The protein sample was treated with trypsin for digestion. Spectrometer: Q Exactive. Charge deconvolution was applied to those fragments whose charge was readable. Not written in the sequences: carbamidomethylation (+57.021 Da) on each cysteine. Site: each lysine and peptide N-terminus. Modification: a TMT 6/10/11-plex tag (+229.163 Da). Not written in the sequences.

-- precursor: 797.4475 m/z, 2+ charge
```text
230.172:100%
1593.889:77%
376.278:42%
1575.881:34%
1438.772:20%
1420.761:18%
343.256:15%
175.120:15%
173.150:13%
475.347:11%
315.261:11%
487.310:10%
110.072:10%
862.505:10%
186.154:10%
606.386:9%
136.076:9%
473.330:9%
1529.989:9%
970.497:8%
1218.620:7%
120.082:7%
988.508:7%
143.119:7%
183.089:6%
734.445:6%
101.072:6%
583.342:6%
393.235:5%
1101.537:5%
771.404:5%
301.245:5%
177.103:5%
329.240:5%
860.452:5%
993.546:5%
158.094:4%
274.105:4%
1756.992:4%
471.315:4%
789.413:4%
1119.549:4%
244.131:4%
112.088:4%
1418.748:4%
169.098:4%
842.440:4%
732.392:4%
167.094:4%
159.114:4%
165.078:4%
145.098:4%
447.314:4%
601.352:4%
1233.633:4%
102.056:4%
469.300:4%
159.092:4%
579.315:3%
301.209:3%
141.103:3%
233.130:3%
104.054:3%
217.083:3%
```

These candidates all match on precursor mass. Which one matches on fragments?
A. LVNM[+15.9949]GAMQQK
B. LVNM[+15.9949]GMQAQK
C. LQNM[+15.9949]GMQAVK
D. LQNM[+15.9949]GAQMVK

Selected: D, LQNM[+15.9949]GAQMVK. Series b and y, matched ions: 3 for A, 3 for B, 9 for C and 13 for D.

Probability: 0.99
Marked peaks: 376.278 y1+, 475.347 y2+, 606.386 y3+, 734.445 y4+, 862.505 y6+, 343.256 b1+, 471.315 b2+, 732.392 b4+, 789.413 b5+, 860.452 b6+, 988.508 b7+, 1119.549 b8+, 1218.620 b9+, 771.404 b5-H2O+, 842.440 b6-H2O+, 970.497 b7-H2O+, 1101.537 b8-H2O+, 315.261 a1+, 1593.889 p+, 101.072 immonium Q, 104.054 immonium M, 230.172 cleaved tag